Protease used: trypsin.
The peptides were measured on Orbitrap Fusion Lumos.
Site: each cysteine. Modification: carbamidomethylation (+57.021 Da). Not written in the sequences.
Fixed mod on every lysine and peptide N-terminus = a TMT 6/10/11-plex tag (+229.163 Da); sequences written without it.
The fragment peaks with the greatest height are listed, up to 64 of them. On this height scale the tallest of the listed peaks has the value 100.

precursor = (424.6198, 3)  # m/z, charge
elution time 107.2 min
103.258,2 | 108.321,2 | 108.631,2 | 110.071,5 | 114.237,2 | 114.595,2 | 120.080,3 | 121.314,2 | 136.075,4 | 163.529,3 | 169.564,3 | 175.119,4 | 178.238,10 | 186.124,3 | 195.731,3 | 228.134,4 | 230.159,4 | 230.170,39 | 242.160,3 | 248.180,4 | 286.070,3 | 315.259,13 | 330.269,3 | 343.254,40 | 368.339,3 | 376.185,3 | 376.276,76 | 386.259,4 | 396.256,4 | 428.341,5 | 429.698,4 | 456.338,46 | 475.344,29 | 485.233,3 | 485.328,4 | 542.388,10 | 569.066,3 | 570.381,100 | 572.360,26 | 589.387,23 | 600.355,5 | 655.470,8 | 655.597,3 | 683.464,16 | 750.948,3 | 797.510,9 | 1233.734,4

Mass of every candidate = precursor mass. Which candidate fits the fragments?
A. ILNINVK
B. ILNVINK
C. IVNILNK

The answer is A. Tally of matched b and y ions: 8 for A, 4 for B and 2 for C.

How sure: 0.95
Annotation:
y1 376.276
y2 475.344
y3 589.387
b1 343.254
b2 456.338
b3 570.381
b4 683.464
b5 797.510
y3-17 572.360
a1 315.259
a2 428.341
a3 542.388
a4 655.470
int. LN 228.134
intact tag 230.170